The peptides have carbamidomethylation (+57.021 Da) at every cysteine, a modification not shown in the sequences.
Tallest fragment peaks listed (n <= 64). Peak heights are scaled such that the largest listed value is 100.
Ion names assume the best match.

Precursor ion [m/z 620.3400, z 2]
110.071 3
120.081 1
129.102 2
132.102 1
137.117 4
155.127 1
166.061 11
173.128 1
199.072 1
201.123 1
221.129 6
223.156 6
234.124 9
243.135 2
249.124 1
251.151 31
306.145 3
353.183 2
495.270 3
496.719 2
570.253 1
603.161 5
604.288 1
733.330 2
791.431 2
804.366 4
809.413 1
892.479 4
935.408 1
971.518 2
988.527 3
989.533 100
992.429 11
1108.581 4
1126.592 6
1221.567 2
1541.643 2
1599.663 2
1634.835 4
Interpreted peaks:
791.431 → y7
989.533 → y9
495.270 → y9 2+
1126.592 → y10
251.151 → b2
971.518 → y9-H2O
1108.581 → y10-H2O
223.156 → a2
173.128 → internal IS-CO
201.123 → internal IS
110.071 → imm. H
Assignment: IHPTSVISGYR[Label:13C(6)15N(4)] 85% / something unlisted 15%
Modifications: a heavy SILAC label on R11; Calculated mass: 1238.6647 Da; Mass error: +0.6 ppm; Intensity explained: 64%; Cleavages seen: 3 of 10; Source protein: T-complex protein 1 subunit alpha (TCP1, P17987); Protein's organism: Homo sapiens; Residues whose order the peaks leave open: P3-T4, S5-R11

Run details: The sample was taken from Homo sapiens. Conditions of this sample: strain: Jurkat T cells with heavy-labelled Raji B cells; material: PD-1-OST affinity-purified complexes from cell lysate; extract: Strep-Tactin affinity purification. Proteolytic enzyme: trypsin. Which instrument? Orbitrap Fusion Lumos. Fragment m/z values are singly charged equivalents where a charge could be assigned, and as recorded otherwise.